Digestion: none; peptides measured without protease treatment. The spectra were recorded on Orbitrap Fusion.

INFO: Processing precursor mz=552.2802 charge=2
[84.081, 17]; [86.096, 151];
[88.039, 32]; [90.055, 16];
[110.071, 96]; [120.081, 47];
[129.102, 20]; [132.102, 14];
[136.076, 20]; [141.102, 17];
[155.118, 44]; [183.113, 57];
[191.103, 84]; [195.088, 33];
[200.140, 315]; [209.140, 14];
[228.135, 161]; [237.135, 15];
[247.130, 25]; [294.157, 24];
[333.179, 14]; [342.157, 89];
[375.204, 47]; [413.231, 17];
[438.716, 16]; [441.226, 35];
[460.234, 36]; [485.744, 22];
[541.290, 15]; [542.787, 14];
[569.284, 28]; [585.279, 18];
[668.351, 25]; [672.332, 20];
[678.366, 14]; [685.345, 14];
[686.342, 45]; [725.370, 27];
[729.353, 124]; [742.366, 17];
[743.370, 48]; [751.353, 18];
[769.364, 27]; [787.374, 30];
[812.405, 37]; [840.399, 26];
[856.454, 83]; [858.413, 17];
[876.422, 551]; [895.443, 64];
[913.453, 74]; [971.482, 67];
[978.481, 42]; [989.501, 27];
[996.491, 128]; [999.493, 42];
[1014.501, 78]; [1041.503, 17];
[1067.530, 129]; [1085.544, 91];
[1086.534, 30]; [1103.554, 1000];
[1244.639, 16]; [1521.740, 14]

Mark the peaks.
90.055	y(1) +A
191.103	y(2) +T
672.332	y(7)
729.353	y(8) +G
876.422	y(9) +F
438.716	y(9)++
989.501	y(10) +L
228.135	b(2) +NL
375.204	b(3) +F
569.284	b(5) +GH
668.351	b(6) +V
725.370	b(7) +G
812.405	b(8) +S
913.453	b(9) +T
1014.501	b(10) +T
858.413	y(9)-H2O
895.443	b(9)-H2O
996.491	b(10)-H2O
200.140	a(2)
541.290	a(5)
1103.554	p
195.088	GH internal
209.140	HV-CO internal
237.135	HV internal
294.157	GHV internal
342.157	FGH internal
441.226	FGHV internal
86.096	immonium L/I
110.071	immonium H
120.081	immonium F

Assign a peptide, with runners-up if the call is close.
NLFGHVGSTTA (confidence 0.99)